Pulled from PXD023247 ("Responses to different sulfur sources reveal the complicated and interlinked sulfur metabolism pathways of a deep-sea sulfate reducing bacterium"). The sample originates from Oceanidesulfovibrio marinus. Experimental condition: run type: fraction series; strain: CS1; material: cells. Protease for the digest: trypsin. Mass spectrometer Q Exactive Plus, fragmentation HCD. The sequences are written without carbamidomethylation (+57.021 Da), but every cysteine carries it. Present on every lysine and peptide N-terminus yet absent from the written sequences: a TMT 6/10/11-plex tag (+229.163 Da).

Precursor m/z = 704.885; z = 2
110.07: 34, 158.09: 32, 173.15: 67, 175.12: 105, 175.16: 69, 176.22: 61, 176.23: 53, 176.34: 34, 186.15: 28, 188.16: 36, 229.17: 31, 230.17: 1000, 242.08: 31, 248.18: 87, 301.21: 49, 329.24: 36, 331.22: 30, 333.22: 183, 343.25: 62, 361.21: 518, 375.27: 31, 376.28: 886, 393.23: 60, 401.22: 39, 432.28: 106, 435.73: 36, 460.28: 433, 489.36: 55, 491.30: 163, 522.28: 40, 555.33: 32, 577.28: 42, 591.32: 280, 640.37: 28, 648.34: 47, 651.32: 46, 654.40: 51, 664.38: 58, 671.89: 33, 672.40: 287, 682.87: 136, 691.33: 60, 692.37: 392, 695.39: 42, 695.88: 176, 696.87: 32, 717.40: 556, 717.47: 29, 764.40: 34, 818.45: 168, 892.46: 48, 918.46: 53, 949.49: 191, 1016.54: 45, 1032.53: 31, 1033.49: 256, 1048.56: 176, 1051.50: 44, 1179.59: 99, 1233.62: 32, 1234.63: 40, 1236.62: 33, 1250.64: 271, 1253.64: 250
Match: MVMTPEDK (confidence 99%)
Formula: C55[13C]8H107N11[15N]2O18S2 | Theoretical neutral mass: 1407.7508 Da | Matched intensity: 66% | Bond coverage: 6 of 7 | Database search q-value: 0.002 | From protein: Small ribosomal subunit protein uS15 (rpsO, A0A6P1ZGZ9) | Location: 1-8 | Species: Oceanidesulfovibrio marinus | Observed mass: 1407.755 Da | Order not fixed by the main ion series: P5-E6
Identified fragments: {"230.17": "intact tag", "376.28": "y1", "717.40": "y4", "361.21": "b1", "460.28": "b2", "692.37": "b4", "591.32": "b3", "1033.49": "b7", "949.49": "y6", "333.22": "a1", "695.88": "precursor-H2O²⁺", "1048.56": "y7", "818.45": "y5", "491.30": "y2", "432.28": "a2", "664.38": "a4", "918.46": "b6"}